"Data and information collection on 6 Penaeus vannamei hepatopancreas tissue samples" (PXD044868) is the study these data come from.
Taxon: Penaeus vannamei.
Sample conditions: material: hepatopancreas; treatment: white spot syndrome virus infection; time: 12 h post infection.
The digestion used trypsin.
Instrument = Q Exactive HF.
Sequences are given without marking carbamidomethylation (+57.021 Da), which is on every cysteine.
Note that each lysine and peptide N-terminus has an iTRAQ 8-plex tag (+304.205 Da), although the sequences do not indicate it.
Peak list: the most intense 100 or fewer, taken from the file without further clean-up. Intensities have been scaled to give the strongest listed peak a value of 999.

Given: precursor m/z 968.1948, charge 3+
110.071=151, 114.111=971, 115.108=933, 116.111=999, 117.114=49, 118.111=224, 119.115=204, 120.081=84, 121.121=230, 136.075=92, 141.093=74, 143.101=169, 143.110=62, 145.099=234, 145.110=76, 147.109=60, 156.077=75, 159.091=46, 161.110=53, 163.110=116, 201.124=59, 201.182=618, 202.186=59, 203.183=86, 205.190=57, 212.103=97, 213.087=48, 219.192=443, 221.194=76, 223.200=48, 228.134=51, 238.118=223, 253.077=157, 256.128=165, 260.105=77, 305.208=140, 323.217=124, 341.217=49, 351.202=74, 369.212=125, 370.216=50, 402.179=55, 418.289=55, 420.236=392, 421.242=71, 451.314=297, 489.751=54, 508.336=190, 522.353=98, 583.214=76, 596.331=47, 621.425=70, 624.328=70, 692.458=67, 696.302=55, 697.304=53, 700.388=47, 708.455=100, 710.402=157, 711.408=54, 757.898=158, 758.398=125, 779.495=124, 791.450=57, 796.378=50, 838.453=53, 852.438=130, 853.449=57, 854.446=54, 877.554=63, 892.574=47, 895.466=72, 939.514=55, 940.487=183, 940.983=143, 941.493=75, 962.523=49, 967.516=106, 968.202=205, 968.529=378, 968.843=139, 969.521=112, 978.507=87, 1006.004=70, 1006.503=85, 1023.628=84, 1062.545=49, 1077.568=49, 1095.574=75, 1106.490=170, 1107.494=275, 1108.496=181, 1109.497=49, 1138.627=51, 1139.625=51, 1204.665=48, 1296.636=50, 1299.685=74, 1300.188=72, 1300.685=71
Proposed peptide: DGFIDKDDLHDMLASLGK
Match probability: 0.99
Other contenders: none
Mods: only the fixed ones
Calculated monoisotopic mass: 2901.5674 Da
Error: -1.7 ppm
Matched intensity: 48%
Bond coverage: 13 of 17
Source protein: Putative myosin regulatory light chain 2 smooth muscle (C7M84_016912, A0A423SLL0)
Location: 46-63
Species: Penaeus vannamei
Precursor neutral mass: 2901.563 Da
What each peak is: immonium H (110.071); tag reporter (114.111); tag reporter (115.108); tag reporter (116.111); tag reporter (117.114); tag reporter (118.111); tag reporter (119.115); tag reporter (121.121); b1 (420.236); b1 isotope (421.242); y1 (451.314); y2 (508.336); a3 (596.331); y3 (621.425); b3 (624.328); b7++ (700.388); y4 (708.455); b8++ (757.898); b8++ isotope (758.398); y5 (779.495); b5 (852.438); b5 isotope (853.449); b5 2nd isotope (854.446); y6 (892.574); b11++ (940.487); b11++ isotope (940.983); b11++ 2nd isotope (941.493); parent-NH3+++ (962.523); b12++ (1006.004); b12++ isotope (1006.503); y7 (1023.628); b13++ (1062.545); y8 (1138.627); y8 isotope (1139.625); y16-H2O++ (1204.665)